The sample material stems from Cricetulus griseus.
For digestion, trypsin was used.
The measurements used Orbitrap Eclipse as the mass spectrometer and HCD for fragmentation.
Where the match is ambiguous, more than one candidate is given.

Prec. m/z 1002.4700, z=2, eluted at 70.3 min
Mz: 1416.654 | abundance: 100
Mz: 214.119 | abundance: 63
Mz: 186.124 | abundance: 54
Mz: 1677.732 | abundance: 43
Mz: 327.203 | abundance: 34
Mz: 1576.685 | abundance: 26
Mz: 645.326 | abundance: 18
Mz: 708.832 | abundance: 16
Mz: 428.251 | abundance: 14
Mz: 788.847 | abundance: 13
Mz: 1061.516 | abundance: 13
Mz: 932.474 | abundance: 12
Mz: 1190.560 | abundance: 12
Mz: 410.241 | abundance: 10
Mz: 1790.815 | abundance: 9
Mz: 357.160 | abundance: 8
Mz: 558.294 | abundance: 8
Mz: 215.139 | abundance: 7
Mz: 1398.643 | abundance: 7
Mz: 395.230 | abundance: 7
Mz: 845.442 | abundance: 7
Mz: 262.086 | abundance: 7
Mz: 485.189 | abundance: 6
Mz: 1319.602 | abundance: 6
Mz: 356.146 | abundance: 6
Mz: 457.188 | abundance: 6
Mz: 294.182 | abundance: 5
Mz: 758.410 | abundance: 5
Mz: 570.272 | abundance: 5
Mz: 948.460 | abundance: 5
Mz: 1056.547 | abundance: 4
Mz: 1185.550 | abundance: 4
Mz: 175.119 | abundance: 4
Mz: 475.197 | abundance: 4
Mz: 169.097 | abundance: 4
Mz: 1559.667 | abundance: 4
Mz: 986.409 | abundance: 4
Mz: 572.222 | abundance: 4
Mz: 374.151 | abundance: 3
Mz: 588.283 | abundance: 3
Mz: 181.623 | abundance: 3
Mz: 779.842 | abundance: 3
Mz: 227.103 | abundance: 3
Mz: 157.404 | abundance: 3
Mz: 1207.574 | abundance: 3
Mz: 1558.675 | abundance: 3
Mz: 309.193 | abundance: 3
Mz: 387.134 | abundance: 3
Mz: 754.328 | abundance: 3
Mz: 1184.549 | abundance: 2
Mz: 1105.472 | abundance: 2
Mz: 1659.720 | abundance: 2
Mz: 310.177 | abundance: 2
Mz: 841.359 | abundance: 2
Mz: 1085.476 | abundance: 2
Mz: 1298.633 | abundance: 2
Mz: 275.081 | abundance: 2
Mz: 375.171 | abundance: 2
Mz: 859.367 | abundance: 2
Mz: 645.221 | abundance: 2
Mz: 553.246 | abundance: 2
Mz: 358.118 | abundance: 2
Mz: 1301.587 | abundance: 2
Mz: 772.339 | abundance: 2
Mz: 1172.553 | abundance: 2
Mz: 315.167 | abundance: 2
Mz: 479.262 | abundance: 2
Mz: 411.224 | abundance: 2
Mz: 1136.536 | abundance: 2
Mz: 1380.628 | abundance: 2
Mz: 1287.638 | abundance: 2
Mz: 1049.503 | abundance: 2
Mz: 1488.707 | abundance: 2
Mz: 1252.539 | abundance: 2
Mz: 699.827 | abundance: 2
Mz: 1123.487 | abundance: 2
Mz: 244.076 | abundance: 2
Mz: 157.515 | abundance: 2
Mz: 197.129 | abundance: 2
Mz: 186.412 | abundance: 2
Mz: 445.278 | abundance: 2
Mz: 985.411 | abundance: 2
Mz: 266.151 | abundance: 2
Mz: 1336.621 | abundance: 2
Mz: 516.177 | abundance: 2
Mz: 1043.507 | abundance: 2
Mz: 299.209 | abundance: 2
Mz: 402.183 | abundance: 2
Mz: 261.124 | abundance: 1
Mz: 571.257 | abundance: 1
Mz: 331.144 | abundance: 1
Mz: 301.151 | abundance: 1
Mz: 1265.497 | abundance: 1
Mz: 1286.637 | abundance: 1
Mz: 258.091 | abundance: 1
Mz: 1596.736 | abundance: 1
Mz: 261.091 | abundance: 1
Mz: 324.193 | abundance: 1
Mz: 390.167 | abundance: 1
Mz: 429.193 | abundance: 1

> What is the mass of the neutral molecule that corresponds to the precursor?
2002.925 Da; that is (m/z − 1.00728) times 2.

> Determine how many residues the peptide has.
17 amino acid residues.

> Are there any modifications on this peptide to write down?
Yes, it carries carbamidomethylation on C5.

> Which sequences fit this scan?
NVITC[Carbamidomethyl]PEEESSLSYTFK
Probability correct: 99%
Next best: -

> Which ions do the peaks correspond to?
{"y2": 294.18, "y3": 395.23, "y4": 558.29, "y5": 645.33, "y6": 758.41, "y7": 845.44, "y8": 932.47, "y9": 1061.52, "y10": 1190.56, "y11": 1319.60, "y12": 1416.65, "y12++": 708.83, "y13": 1576.69, "y13++": 788.85, "y14": 1677.73, "y15": 1790.82, "b2": 214.12, "b3": 327.20, "b4": 428.25, "b5": 588.28, "y9-H2O": 1043.51, "y10-H2O": 1172.55, "y11-H2O": 1301.59, "y12-H2O": 1398.64, "y12-H2O++": 699.83, "y13-H2O": 1558.68, "y13-NH3": 1559.67, "y13-H2O++": 779.84, "y14-H2O": 1659.72, "b3-H2O": 309.19, "b3-NH3": 310.18, "b4-H2O": 410.24, "b4-NH3": 411.22, "b5-H2O": 570.27, "b5-NH3": 571.26, "a2": 186.12, "a3": 299.21, "internal IT-H2O": 197.13, "internal IT": 215.14, "internal PE": 227.10, "internal TC[Carbamidomethyl]-H2O": 244.08, "internal C[Carbamidomethyl]P": 258.09, "internal TC[Carbamidomethyl]": 262.09, "internal PEE": 356.15, "internal ITC[Carbamidomethyl]-H2O": 357.16, "internal ITC[Carbamidomethyl]": 375.17, "internal C[Carbamidomethyl]PE": 387.13, "internal PEEE": 485.19, "internal C[Carbamidomethyl]PEE": 516.18, "internal PEEES": 572.22}

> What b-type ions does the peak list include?
b2, b3, b4 and b5.

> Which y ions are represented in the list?
y2, y3, y4, y5, y6, y7, y8, y9, y10, y11, y12, y13, y14 and y15.

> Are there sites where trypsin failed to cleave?
Count: 0.

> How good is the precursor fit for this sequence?
The mass error is +3.0 ppm, as the calculated m/z is 1002.4670.